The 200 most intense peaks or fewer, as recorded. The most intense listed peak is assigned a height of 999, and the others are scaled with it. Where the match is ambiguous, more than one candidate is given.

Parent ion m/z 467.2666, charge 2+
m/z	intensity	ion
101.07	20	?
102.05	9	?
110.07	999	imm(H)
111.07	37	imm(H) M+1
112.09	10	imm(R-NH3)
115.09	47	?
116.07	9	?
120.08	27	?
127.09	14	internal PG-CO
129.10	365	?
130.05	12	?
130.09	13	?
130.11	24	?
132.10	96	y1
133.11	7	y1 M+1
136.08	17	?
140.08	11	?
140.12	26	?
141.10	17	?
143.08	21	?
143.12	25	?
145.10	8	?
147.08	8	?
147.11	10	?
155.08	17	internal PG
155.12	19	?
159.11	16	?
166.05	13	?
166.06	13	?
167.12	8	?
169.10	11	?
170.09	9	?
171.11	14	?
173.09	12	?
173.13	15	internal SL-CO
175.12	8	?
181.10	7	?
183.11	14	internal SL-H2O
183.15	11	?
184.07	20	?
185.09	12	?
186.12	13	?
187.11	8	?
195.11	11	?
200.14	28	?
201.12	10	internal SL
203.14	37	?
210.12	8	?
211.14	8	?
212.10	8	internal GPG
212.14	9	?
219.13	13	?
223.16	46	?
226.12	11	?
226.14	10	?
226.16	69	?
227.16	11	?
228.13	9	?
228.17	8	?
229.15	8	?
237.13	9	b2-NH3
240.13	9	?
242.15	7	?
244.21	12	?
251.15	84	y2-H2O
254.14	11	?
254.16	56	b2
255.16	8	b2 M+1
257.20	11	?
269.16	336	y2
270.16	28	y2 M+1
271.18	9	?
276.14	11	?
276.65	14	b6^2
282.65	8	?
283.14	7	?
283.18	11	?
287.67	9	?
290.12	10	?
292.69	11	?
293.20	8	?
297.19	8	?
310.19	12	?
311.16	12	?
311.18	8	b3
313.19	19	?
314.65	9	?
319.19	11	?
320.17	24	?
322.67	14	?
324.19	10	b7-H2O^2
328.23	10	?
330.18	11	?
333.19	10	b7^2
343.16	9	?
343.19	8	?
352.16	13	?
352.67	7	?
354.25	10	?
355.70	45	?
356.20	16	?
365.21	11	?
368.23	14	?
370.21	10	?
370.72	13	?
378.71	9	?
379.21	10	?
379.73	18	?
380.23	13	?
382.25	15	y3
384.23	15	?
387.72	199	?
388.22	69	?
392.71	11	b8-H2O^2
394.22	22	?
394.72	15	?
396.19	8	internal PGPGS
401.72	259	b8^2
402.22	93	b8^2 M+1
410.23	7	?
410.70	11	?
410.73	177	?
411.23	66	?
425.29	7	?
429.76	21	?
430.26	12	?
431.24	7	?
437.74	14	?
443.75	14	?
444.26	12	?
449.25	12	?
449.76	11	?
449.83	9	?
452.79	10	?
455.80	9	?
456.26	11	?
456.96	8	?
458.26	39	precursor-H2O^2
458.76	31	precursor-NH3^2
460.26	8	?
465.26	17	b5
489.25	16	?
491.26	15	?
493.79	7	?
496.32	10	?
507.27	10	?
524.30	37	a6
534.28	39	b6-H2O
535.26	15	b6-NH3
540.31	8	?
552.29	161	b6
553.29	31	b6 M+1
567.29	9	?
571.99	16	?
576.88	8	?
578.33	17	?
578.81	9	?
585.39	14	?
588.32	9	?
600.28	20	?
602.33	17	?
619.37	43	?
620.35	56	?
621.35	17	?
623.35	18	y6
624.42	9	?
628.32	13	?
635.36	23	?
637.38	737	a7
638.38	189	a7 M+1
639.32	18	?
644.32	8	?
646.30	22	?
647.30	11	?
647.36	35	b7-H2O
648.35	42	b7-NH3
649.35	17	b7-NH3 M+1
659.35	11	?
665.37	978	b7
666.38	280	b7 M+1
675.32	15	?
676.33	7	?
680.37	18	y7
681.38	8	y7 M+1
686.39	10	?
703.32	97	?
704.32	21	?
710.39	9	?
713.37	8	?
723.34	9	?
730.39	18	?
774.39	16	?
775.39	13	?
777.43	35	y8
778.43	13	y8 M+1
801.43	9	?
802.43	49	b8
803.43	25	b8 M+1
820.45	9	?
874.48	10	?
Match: RPGPGSLHL, probability 0.99
Mods: none; Molecular formula: C41H68N14O11; Theoretical neutral mass: 932.5192 Da; Precursor error: -0.6 ppm; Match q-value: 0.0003

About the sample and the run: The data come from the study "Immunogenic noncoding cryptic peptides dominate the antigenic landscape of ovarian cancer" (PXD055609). organism=Homo sapiens. There was no protease digestion in this experiment. Fragmentation by HCD; spectra measured on Orbitrap Eclipse.